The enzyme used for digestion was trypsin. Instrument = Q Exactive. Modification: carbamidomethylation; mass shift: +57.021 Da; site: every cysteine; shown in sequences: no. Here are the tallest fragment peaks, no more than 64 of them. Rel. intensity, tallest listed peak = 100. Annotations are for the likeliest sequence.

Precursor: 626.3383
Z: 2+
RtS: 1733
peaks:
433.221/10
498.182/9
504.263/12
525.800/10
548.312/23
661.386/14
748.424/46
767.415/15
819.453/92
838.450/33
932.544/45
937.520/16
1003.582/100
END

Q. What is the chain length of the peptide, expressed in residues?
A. Residue count: 13.

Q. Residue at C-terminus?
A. Residue: lysine (K).

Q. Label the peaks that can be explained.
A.
* 548.312 = y6
* 661.386 = y7
* 748.424 = y8
* 819.453 = y9
* 932.544 = y10
* 1003.582 = y11

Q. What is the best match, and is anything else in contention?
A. TM[Oxidation]ALASIGSSVAK [confident, 99%]

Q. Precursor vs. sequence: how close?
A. Error in ppm: +6.4 (calculated m/z 626.3343).

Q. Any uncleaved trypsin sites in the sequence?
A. Missed sites: 0.

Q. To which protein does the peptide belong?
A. Elongation factor Tu, chloroplastic (TUFA, P17745), residues 100 to 112 (not unique: other genes encoding it, 1).